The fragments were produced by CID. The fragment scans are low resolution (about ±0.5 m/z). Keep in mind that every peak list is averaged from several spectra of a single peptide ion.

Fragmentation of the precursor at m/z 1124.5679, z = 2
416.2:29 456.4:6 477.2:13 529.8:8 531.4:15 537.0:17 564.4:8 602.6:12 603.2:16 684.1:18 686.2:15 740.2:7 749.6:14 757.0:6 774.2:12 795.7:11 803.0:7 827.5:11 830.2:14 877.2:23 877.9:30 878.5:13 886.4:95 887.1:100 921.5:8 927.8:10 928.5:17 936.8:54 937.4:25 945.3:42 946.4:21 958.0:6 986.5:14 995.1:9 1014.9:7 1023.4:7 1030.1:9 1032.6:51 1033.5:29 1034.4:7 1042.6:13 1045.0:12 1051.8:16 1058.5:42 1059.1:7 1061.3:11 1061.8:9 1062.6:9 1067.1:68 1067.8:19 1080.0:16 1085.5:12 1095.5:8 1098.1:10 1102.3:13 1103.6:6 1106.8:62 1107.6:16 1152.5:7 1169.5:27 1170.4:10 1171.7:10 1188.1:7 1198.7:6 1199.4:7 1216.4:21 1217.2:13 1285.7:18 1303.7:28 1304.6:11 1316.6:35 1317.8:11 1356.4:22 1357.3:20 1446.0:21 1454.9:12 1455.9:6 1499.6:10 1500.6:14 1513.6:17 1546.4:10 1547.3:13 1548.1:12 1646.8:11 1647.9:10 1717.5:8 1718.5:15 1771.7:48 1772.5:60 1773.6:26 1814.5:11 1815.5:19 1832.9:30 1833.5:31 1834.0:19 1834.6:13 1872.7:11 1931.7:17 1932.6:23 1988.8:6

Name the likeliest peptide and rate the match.
#1 DFLTPQTEFHSPVFADVGIK, very strong

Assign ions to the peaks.
y4: 416.2
y5: 531.4
y9: 945.3
y10: 1032.6
y11: 1169.5
y12: 1316.6
y16: 1771.7
y16++: 886.4
y17: 1872.7
y17++: 936.8
y19++: 1067.1
b4: 477.2
b10: 1216.4
b11: 1303.7
b13: 1499.6
b14: 1646.8
b16: 1832.9
b17: 1931.7
b18: 1988.8
b18++: 995.1
y11-NH3: 1152.5
b9-H2O: 1061.3
b10-H2O: 1198.7
b10-NH3: 1199.4
y9 M+1: 946.4
y10 M+1: 1033.5
y11 M+1: 1170.4
b11 M+1: 1304.6
b14 M+1: 1647.9
y16 M+1: 1772.5
b17 M+1: 1932.6

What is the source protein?
Probable glutamate--tRNA ligase, cytoplasmic (gus1, O13775), residues 652 to 671.

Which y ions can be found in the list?
y4, y5, y9, y10, y11, y12, y16, y17 and y19.